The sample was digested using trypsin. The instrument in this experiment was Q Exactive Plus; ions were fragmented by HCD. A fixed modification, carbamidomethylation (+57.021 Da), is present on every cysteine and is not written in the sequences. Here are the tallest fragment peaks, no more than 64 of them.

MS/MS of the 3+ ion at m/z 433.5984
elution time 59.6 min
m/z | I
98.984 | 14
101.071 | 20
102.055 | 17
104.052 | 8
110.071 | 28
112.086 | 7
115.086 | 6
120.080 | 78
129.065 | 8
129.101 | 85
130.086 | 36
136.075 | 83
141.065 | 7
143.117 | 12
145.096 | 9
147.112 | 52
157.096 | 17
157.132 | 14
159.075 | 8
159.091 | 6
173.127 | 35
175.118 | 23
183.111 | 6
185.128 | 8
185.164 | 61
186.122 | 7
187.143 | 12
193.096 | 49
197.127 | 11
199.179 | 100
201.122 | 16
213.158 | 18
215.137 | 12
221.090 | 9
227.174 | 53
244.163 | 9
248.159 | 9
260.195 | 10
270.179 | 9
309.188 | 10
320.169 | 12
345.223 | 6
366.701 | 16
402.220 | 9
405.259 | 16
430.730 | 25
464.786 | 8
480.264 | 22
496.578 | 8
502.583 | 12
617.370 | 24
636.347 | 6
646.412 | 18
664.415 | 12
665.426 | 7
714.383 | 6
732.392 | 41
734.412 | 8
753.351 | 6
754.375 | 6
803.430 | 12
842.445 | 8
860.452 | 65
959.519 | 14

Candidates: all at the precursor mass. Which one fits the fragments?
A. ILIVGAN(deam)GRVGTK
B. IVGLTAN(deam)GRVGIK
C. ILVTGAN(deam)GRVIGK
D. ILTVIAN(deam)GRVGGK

A. Per candidate, the matched b and y ions number 13 for A, 4 for B, 2 for C and 2 for D.

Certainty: 99%
Assigned peaks: immonium R-NH3 = 112.086 | y1-H2O = 129.101 | y1-NH3 = 130.086 | y1 = 147.112 | a2 = 199.179 | b2 = 227.174 | y2 = 248.159 | int(IVG) = 270.179 | y6 2+ = 309.188 | y7 2+ = 366.701 | y8 2+ = 402.220 | y9 2+ = 430.730 | y10 2+ = 480.264 | y6 = 617.370 | y7-H2O = 714.383 | y7 = 732.392 | y8 = 803.430 | y9-H2O = 842.445 | y9 = 860.452 | y10 = 959.519